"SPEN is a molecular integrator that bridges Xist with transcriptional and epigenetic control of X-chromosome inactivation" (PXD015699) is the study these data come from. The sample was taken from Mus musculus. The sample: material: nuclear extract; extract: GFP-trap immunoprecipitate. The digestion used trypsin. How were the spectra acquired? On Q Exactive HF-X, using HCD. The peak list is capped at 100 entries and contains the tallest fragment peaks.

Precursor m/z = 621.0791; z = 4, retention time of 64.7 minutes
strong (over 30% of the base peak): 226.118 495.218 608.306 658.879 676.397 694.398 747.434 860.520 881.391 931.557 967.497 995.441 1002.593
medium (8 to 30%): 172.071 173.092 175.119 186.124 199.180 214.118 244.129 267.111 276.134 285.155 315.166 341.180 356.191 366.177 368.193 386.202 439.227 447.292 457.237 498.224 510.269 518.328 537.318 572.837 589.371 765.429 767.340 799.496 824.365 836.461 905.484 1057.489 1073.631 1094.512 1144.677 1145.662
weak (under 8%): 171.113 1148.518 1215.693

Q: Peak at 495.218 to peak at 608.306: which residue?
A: Measured gap 113.088 versus residue mass 113.084: a match to leucine or isoleucine (L/I).

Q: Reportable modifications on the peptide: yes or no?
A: No, none to report.

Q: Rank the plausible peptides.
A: {"VEHEISEGNVATAAAAALASAATKAK": "99%"}

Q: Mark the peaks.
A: int. VA = 171.113; int. GN = 172.071; int. AT = 173.092; int. NV-CO = 186.124; int. NV = 214.118; int. ATA-H2O = 226.118; int. ATA = 244.129; int. EH = 267.111; int. NVA = 285.155; int. ATAA = 315.166; b3 = 366.177; int. NVAT = 386.202; y4 = 447.292; b4 = 495.218; b9++ = 498.224; y5 = 518.328; y12++ = 537.318; y13++ = 572.837; y6 = 589.371; b5 = 608.306; y15++ = 658.879; y7 = 676.397; y16++ = 694.398; y8 = 747.434; y9 = 860.520; b8 = 881.391; y10 = 931.557; b9 = 995.441; y11 = 1002.593; y12 = 1073.631; b10 = 1094.512; y13 = 1144.677; b11-NH3 = 1148.518; y14 = 1215.693